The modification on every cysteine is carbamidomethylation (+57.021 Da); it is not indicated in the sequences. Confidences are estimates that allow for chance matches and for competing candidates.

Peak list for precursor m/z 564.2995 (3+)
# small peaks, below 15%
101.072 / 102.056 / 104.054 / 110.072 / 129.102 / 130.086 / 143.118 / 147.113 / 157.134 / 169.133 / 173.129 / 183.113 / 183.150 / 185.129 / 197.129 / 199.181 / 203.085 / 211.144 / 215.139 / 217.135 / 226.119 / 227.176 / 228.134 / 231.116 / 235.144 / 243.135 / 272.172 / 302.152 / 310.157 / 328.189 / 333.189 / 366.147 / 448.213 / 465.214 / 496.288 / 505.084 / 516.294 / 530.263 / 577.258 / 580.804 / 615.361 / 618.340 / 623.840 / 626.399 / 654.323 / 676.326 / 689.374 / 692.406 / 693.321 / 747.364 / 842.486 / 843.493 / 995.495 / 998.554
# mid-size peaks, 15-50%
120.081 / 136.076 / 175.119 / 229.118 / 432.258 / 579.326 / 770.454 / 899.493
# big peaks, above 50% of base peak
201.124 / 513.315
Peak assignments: 175.119 = y1, 513.315 = y4, 626.399 = y5, 770.454 = y7, 899.493 = y8, 998.554 = y9, 229.118 = b2, 328.189 = b3, 530.263 = b5, 693.321 = b6, 496.288 = y4-NH3, 201.124 = a2, 183.150 = int IP-CO, 203.085 = int MA, 211.144 = int IP, 226.119 = int PQ, 231.116 = int VM, 302.152 = int VMA, 366.147 = int MAY, 465.214 = int VMAY, 101.072 = Q immonium, 102.056 = E immonium, 104.054 = M immonium, 136.076 = Y immonium
Peptide: DIVMAYVEGSIPQIR
Estimated confidence: almost certain, 99%
Could also be: -
Molecular formula: C75H123N19O23S; Precursor error: +0.4 ppm; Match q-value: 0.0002; Protein: Kinesin, putative (Tb07.2F2.620, Q57VI2)

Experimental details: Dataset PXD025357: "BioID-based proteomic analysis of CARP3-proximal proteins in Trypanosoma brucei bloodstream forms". In terms of species, the sample is from Trypanosoma brucei. Proteins were digested with trypsin. Spectrometer: Q Exactive. Peaks come from MaxQuant's processed lists, in which most multiply charged fragments are given as 1+.